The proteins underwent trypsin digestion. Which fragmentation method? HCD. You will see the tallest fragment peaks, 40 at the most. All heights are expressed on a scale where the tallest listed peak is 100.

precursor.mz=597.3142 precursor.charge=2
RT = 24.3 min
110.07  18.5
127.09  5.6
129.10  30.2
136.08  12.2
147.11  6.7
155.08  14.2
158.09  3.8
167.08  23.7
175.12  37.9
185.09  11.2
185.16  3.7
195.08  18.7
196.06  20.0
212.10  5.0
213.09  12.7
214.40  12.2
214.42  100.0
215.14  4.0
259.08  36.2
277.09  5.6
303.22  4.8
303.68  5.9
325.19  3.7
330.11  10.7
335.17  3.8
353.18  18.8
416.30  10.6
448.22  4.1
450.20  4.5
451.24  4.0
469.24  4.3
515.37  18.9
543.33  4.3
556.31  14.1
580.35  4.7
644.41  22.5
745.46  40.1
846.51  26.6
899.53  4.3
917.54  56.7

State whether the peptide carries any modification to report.
Yes. On the peptide: oxidation on M2.

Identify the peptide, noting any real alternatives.
EM(+15.99)ATTEVLKR (confidence 99%)

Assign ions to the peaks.
y1-NH3: 158.09
y1: 175.12
b2-CH4SO: 213.09
b2-H2O: 259.08
b2: 277.09
y2: 303.22
b3-H2O: 330.11
y3: 416.30
y4: 515.37
y5: 644.41
y6: 745.46
y7: 846.51
y8-H2O: 899.53
y8: 917.54

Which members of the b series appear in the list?
b2.

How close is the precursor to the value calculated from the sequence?
The expected m/z is 597.3134, making the error +1.4 ppm.

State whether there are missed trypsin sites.
Missed cleavages: 1; C-terminal to K9.